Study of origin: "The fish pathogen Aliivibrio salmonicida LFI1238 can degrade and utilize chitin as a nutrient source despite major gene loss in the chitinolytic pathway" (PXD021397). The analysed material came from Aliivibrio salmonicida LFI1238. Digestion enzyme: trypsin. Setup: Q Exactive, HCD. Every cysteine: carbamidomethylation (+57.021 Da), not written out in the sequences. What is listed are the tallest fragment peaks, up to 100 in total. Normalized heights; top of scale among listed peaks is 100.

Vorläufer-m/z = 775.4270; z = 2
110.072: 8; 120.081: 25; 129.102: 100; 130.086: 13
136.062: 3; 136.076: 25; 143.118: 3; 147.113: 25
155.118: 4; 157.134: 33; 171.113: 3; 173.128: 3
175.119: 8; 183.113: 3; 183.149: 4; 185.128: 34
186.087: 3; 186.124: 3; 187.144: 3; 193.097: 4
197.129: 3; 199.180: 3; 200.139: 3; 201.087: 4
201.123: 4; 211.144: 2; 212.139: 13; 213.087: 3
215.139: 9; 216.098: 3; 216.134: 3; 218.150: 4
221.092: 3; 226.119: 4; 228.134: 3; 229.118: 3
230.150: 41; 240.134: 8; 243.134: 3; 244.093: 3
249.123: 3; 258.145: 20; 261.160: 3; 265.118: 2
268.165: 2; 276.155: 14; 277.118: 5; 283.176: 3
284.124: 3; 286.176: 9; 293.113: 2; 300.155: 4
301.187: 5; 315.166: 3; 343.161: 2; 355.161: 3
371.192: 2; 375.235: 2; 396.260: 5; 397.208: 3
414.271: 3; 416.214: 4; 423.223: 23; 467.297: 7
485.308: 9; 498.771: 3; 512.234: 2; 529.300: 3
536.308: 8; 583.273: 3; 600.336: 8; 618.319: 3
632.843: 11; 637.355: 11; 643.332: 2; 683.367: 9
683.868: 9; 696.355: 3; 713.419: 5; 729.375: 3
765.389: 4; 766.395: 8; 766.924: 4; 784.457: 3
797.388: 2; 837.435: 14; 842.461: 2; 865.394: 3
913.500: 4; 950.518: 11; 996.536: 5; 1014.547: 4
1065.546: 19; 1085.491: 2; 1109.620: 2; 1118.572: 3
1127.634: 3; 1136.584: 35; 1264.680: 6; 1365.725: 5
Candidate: ALTKADLAETLFEK - near certain
Modifications: none; Chemical formula: C70H116N16O23; Error: -0.3 ppm; Share of listed intensity explained: 79%; Bond coverage: 12 of 13; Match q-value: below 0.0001; From protein: Integration host factor subunit alpha (ihfA, B6EN06); Location: 2-15; Protein's organism: Aliivibrio salmonicida; Observed mass: 1548.839 Da; Residues whose order the peaks leave open: A1-L2
Identified fragments: 120.081 immonium F, 129.102 y1-H2O, 130.086 y1-NH3, 147.113 y1, 157.134 a2, 185.128 b2, 187.144 LT-CO internal, 197.129 LT-H2O internal, 200.139 KA internal, 201.087 AE internal, 201.123 DL-CO internal, 212.139 TK-H2O internal, 215.139 LT internal, 229.118 DL internal, 230.150 TK internal, 249.123 FE-CO internal, 258.145 y2-H2O, 261.160 LF internal, 268.165 b3-H2O, 276.155 y2, 277.118 FE internal, 283.176 TKA-H2O internal, 286.176 b3, 300.155 ADL internal, 301.187 TKA internal, 315.166 KAD internal, 371.192 ADLA internal, 396.260 b4-H2O, 414.271 b4, 416.214 TKAD internal, 423.223 y3, 467.297 b5-H2O, 485.308 b5, 498.771 b10-H2O^2, 536.308 y4, 600.336 b6, 632.843 y11^2, 637.355 y5, 683.367 y12^2, 683.868 y12^2 iso1, 713.419 b7, 766.395 y6, 784.457 b8, 837.435 y7, 913.500 b9, 950.518 y8, 996.536 b10-H2O, 1014.547 b10, 1065.546 y9, 1109.620 b11-H2O, 1118.572 y10-H2O, 1127.634 b11, 1136.584 y10, 1264.680 y11, 1365.725 y12